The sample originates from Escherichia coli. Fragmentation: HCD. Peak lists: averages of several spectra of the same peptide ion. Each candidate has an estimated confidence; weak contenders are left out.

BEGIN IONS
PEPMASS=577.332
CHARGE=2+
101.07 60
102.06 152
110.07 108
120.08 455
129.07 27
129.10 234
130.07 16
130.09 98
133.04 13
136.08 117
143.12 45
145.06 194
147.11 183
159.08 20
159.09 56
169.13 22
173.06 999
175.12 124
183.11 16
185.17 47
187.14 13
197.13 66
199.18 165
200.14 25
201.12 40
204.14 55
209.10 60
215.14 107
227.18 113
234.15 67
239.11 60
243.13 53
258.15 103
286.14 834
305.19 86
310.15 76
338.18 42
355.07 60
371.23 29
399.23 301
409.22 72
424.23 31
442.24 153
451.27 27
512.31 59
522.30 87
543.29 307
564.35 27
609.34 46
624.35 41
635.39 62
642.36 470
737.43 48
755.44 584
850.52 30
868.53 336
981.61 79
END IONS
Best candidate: (+43.01)-EILLVTHASK
How sure: 99%
Formula: C51H88N14O16
Explained intensity: 80%
Backbone bonds with an ion: 9 of 9
Protein match: UTP--glucose-1-phosphate uridylyltransferase (galF, P0AAB6)
Protein positions: 51-60
Annotation: imm. E 102.06 | imm. H 110.07 | y1-18 129.10 | y1-17 130.09 | a1 145.06 | y1 147.11 | internal AS 159.08 | b1 173.06 | internal VT-18 183.11 | internal IL-28 199.18 | internal VT 201.12 | internal HA 209.10 | internal IL 227.18 | y2 234.15 | internal TH 239.11 | a2 258.15 | b2 286.14 | y3 305.19 | internal THA 310.15 | internal VTH 338.18 | a3 371.23 | b3 399.23 | internal VTHA 409.22 | y4-18 424.23 | y4 442.24 | internal LVTH 451.27 | b4 512.31 | y5 543.29 | y6-18 624.35 | y6 642.36 | y7-18 737.43 | y7 755.44 | y8-18 850.52 | y8 868.53 | y9 981.61